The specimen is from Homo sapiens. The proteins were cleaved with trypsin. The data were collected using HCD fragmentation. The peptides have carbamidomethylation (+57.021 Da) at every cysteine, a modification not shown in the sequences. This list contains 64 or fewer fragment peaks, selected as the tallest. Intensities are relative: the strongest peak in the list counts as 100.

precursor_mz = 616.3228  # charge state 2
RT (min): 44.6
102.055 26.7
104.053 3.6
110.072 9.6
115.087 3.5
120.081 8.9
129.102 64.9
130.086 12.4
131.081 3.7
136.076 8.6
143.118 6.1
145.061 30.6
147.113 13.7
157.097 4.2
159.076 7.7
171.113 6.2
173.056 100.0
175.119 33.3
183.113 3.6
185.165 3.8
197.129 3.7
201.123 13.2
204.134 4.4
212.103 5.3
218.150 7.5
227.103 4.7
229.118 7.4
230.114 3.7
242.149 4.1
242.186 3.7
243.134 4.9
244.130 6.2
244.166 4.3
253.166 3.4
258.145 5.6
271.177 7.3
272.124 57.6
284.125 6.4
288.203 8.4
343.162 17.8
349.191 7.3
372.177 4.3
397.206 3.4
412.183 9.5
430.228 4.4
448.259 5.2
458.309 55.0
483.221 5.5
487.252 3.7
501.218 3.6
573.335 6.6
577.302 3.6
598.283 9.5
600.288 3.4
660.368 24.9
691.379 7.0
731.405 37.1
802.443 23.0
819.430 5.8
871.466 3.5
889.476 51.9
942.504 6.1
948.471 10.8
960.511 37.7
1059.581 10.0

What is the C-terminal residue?
Arginine, written R.

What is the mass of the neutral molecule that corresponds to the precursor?
1230.631 Da, found by subtracting 1.00728 from the m/z and multiplying the difference by 2.

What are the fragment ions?
y1 (175.119), y2 (288.203), y4 (458.309), y5 (573.335), y6 (660.368), y7 (731.405), y8 (802.443), y9 (889.476), y10 (960.511), y11 (1059.581), b1 (173.056), b2 (272.124), b3 (343.162), y2-NH3 (271.177), y9-H2O (871.466), y10-H2O (942.504), b4-H2O (412.183), b5-H2O (483.221), a1 (145.061), a2 (244.130), AS-CO internal (131.081), VA-CO internal (143.118), AS internal (159.076), VA internal (171.113), ASA-H2O internal (212.103), ASA internal (230.114), VAS internal (258.145), Imm-E (102.055)

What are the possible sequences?
[Carbamyl]-EVASAASDGLLR (0.99)